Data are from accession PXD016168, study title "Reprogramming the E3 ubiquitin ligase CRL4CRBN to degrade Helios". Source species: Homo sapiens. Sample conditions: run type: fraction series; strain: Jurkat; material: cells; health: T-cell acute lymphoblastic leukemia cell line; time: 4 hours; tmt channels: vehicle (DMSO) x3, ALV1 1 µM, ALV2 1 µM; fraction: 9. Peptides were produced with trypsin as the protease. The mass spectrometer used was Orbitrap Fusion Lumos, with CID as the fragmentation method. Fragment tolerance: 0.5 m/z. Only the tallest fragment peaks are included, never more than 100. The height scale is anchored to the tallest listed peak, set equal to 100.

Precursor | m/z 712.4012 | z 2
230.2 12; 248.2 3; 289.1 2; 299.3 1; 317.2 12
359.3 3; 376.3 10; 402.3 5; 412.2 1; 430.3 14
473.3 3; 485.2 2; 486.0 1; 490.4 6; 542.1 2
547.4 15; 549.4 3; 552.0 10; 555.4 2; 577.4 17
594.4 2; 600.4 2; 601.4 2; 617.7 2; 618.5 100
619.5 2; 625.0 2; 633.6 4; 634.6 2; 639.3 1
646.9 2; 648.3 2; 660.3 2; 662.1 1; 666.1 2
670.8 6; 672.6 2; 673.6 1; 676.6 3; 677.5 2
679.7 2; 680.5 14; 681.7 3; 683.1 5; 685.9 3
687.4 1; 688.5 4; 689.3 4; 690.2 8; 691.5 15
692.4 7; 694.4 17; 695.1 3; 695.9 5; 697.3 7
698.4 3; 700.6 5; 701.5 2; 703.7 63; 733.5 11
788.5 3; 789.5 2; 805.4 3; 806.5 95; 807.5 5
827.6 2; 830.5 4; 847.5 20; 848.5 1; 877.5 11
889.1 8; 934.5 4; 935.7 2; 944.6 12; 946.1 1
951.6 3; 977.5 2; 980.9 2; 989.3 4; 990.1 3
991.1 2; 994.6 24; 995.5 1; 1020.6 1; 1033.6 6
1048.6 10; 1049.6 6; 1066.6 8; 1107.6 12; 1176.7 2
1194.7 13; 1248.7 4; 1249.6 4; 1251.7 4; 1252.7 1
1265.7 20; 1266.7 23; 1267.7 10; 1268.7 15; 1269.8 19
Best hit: [TMT6plex]-SLFNDAGNK[TMT6plex] (confidence 0.99)
Mods: a TMT 6/10/11-plex tag on the N-terminus and a TMT 6/10/11-plex tag on K9; Molecular formula: C57[13C]8H104N14[15N]2O19; Error: +0.4 ppm; Matched intensity: 59%; Bond coverage: 8 of 8; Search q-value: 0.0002; Source protein: BRCA1-associated RING domain protein 1 (BARD1, Q99728); Protein's organism: Homo sapiens; Precursor neutral mass: 1422.788 Da; Order not shown by the fragments: none
Identified fragments:
- 317.2: b1
- 359.3: y1-NH3
- 376.3: y1
- 402.3: a2
- 430.3: b2
- 473.3: y2-NH3
- 490.4: y2
- 547.4: y3
- 549.4: a3
- 577.4: b3
- 618.5: y4
- 619.5: y4+i
- 691.5: b4
- 692.4: b4+i
- 703.7: precursor-H2O^2
- 733.5: y5
- 788.5: b5-H2O
- 806.5: b5
- 807.5: b5+i
- 830.5: y6-NH3
- 847.5: y6
- 848.5: y6+i
- 877.5: b6
- 934.5: b7
- 994.6: y7
- 995.5: y7+i
- 1048.6: b8
- 1049.6: b8+i
- 1107.6: y8